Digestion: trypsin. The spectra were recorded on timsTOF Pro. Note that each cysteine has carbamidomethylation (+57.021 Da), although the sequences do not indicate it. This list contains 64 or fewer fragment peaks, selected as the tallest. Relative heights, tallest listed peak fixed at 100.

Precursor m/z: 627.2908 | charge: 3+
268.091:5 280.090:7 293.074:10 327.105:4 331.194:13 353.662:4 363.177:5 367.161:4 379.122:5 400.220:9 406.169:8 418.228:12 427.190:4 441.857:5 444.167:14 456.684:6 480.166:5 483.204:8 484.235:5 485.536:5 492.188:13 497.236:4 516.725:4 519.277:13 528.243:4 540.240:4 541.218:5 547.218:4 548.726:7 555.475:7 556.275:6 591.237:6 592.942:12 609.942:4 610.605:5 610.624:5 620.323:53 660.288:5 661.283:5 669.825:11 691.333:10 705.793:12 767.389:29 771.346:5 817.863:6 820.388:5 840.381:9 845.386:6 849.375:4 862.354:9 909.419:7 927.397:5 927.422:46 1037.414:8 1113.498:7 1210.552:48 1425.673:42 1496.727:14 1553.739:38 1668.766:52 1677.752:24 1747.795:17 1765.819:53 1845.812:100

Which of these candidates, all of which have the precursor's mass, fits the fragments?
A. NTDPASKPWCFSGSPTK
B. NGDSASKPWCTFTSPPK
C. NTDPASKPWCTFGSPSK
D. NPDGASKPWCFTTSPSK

D fits best. Matched b and y ion counts: 2 for A, 2 for B, 4 for C and 13 for D.

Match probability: 99%
Peak identities:
m/z 620.323: y6
m/z 1765.819: y16
m/z 1668.766: y15
m/z 1210.552: y10
m/z 927.422: y8
m/z 1425.673: y12
m/z 1553.739: y14
m/z 767.389: y7
m/z 1747.795: y16-H2O
m/z 1496.727: y13
m/z 444.167: int(PWC)
m/z 331.194: y3
m/z 519.277: y5
m/z 418.228: y4
m/z 669.825: y11^2
m/z 400.220: y4-H2O
m/z 548.726: b10-NH3^2
m/z 909.419: y8-H2O
m/z 556.275: int(PDGASK)
m/z 591.237: int(PWCF)